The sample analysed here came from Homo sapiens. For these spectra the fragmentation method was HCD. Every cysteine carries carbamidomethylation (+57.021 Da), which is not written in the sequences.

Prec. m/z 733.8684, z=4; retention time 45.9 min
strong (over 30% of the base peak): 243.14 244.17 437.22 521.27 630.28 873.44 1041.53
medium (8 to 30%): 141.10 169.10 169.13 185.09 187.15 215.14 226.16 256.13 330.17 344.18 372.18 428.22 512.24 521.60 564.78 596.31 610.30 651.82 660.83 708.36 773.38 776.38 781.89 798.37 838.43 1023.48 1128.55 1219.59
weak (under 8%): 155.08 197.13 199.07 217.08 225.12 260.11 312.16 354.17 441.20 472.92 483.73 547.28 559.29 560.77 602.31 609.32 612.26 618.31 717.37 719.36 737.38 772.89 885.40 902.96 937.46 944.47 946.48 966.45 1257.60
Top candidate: MQVHIQNDGPVTIELESPAPGTATSDPK, 99%
Molecular formula: C125H202N34O45S | Theoretical neutral mass: 2931.4284 Da | Mass error: +5.5 ppm | Bond coverage: 20 of 27 | From protein: D-aminoacyl-tRNA deacylase 1 (DTD1, Q8TEA8) | Species: Homo sapiens
Matched peaks: 244.17 [y2]; 437.22 [y9++]; 873.44 [y9]; 1041.53 [y11]; 521.27 [y11++]; 243.14 [internal-IE]; 781.89 [b14++]; 651.82 [b12-H2O++]; 564.78 [y12++]; 169.10 [internal-PA]; 256.13 [internal-SPA]; 660.83 [b12++]; 215.14 [internal-TI]; 1128.55 [y12]; 344.18 [internal-TIE]; 708.36 [b13-H2O++]; 1023.48 [b9]; 428.22 [y4-H2O]; 141.10 [internal-PA-CO]; 330.17 [internal-LES]; 610.30 [b11++]; 226.16 [y2-H2O]; 372.18 [internal-ELE]; 776.38 [y8]; 1219.59 [b11]; 838.43 [b15++]; 187.15 [internal-TI-CO]; 773.38 [b14-NH3++]; 169.13 [internal-PV-CO]; 512.24 [b9++]; 185.09 [internal-SP]; 560.77 [b10++]; 547.28 [y5]; 772.89 [b14-H2O++]; 225.12 [internal-IE-H2O]; 312.16 [internal-LES-H2O]; 199.07 [internal-ES-H2O]; 260.11 [b2]; 902.96 [b16++]; 944.47 [y10]; 217.08 [internal-ES]; 197.13 [internal-PV]; 937.46 [b17-H2O++]; 966.45 [b8]; 354.17 [internal-ELE-H2O]; 737.38 [b6]; 717.37 [b13++]; 609.32 [b5]; 155.08 [internal-GP]; 1257.60 [y13]; 719.36 [y7]; 483.73 [b8++]; 946.48 [b17++]; 618.31 [y6]